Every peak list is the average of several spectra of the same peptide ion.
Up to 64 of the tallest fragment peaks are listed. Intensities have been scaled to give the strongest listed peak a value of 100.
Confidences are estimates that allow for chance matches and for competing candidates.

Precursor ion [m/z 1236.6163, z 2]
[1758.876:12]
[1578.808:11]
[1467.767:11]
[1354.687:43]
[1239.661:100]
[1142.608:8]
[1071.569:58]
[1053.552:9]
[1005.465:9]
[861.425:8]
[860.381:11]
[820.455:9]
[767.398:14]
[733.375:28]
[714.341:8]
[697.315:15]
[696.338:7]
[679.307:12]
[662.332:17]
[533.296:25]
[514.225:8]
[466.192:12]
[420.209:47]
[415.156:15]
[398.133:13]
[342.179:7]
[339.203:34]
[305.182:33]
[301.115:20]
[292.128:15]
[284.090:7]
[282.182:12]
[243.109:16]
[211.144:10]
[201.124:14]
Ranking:
1. VNQGDSLYQIDPAPLQAELN[Deamidated]SAK: near certain
Calculated mass: 2471.2180 Da | Intensity explained: 90% | Bonds covered: 14 of 22 | From protein: Multidrug resistance protein MdtE (mdtE, P37636) | Species: Escherichia coli
Peak identities:
[1758.876:12] "y16"
[1578.808:11] "y15-NH3"
[1467.767:11] "y14"
[1354.687:43] "y13"
[1239.661:100] "y12"
[1142.608:8] "y11"
[1071.569:58] "y10"
[1053.552:9] "y10-H2O"
[1005.465:9] "b9"
[861.425:8] "y8"
[860.381:11] "b8-NH3"
[820.455:9] "none"
[767.398:14] "none"
[733.375:28] "y7"
[714.341:8] "b7"
[697.315:15] "b7-NH3"
[696.338:7] "b7-H2O"
[679.307:12] "none"
[662.332:17] "y6"
[533.296:25] "y5"
[514.225:8] "b5"
[466.192:12] "none"
[420.209:47] "y4"
[415.156:15] "int NQGD"
[398.133:13] "none"
[342.179:7] "b3"
[339.203:34] "int PLQ"
[305.182:33] "y3"
[301.115:20] "int QGD"
[292.128:15] "int YQ"
[284.090:7] "none"
[282.182:12] "int APL"
[243.109:16] "int NQ"
[211.144:10] "int PL"
[201.124:14] "y2-NH3"

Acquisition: Species: Escherichia coli. The fragmentation method was HCD.